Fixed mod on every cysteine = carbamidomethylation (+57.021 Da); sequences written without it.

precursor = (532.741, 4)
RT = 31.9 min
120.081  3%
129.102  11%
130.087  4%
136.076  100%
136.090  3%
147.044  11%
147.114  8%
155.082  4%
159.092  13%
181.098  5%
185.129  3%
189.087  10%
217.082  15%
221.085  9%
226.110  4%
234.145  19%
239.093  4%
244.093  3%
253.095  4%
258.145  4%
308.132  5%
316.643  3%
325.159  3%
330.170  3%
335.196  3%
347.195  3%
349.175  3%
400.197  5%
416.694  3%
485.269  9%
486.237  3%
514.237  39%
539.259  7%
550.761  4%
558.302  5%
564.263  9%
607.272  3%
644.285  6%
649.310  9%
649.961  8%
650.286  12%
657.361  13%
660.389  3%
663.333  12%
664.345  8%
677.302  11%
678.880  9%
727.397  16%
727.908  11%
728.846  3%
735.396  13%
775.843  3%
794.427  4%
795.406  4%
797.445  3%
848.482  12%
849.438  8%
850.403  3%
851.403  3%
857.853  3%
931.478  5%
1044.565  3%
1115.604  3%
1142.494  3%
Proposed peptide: YQDHQENINHWVSQDSK 99%
Modified residues: none; Molecular formula: C91H130N28O32; Cleavages seen: 8 of 16; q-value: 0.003; Taxon: Aspergillus oryzae; Neutral mass: 2126.935 Da; Specificity: one end was not made by the enzyme; Stretches of unproven order: Y1-Q5, E6-I8, H10-W11, S13-Q14
Matched peaks: y1-H2O+ at 129.102; y1-NH3+ at 130.087; immonium Y at 136.076; y1+ at 147.114; immonium W at 159.092; y2+ at 234.145; y3+ at 349.175; y7-NH3++ at 416.694; y12+++ at 486.237; y9++ at 550.761; y5+ at 564.263; y6+ at 663.333; y12++ at 728.846; b9+ at 1142.494

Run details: Organisms in this study: Lathyrus oleraceus and Aspergillus oryzae RIB40. Recorded for this sample: material: aqueous extract of colonized pea; time: 7 days; medium: whole yellow pea (solid-state fermentation). Peptides were generated by digestion with trypsin. Data were collected on Orbitrap Exploris 480.